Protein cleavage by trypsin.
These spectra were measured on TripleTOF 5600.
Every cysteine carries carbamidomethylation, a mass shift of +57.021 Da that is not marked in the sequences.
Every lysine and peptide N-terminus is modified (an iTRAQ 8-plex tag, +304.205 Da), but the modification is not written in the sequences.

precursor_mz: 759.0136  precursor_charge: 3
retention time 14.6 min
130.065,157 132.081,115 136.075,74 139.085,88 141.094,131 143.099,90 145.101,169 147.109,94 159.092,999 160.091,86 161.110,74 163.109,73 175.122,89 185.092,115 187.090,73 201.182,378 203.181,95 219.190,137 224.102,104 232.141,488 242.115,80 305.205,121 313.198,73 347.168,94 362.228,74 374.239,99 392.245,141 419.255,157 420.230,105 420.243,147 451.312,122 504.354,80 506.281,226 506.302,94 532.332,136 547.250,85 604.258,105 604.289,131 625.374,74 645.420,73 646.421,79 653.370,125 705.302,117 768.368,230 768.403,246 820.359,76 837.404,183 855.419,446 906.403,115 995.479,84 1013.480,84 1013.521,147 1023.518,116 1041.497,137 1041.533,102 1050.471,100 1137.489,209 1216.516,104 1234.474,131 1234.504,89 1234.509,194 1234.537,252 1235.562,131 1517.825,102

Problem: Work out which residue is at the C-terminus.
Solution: Arginine (R).

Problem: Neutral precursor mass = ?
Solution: (m/z − 1.00728) × 3 = 2274.019 Da.

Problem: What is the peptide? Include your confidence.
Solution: SNFDSWPSGSSNTGAEDGR
Assignment confidence: 0.99

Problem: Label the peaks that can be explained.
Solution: 175.122 (y1) | 232.141 (y2) | 347.168 (y3) | 547.250 (y5) | 604.258 (y6) | 705.302 (y7) | 906.403 (y9) | 1137.489 (y12) | 1234.537 (y13) | 392.245 (b1) | 506.281 (b2) | 768.368 (b4) | 855.419 (b5) | 1041.497 (b6) | 1216.516 (y13-H2O) | 837.404 (b5-H2O) | 185.092 (internal PS) | 224.102 (internal PSG-H2O) | 242.115 (internal PSG) | 159.092 (Imm-W)

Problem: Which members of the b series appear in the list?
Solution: b1, b2, b4, b5 and b6.

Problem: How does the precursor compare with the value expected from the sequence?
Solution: Expected m/z 759.0103; deviation +4.3 ppm.

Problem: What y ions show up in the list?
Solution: y1, y2, y3, y5, y6, y7, y9, y12 and y13.

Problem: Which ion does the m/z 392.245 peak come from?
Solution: Identity of m/z 392.245: b1 - the first residue (S), charge 1+.